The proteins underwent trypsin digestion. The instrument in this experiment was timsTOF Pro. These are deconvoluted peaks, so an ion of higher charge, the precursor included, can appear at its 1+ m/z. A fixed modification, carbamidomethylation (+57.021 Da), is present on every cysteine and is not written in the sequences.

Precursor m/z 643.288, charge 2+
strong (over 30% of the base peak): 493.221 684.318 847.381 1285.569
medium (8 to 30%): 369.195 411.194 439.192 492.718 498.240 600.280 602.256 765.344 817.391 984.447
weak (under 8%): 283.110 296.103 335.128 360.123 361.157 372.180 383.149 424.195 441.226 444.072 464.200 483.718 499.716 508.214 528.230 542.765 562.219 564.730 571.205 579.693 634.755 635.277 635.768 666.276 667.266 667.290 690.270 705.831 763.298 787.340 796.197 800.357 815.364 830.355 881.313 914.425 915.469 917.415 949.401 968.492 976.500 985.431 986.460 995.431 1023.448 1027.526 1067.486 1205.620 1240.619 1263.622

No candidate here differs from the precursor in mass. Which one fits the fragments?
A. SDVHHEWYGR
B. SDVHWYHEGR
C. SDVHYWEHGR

Answer: C
Ion types: b and y; matched: 5 for A, 6 for B and 9 for C.

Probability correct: 99%
Assignments:
369.20 y3+
411.19 a4+
424.20 y6++
439.19 b4+
483.72 y7-H2O++
492.72 y7++
498.24 y4+
602.26 b5+
667.29 y5-NH3+
684.32 y5+
830.36 y6-NH3+
847.38 y6+
984.45 y7+
1285.57 prec+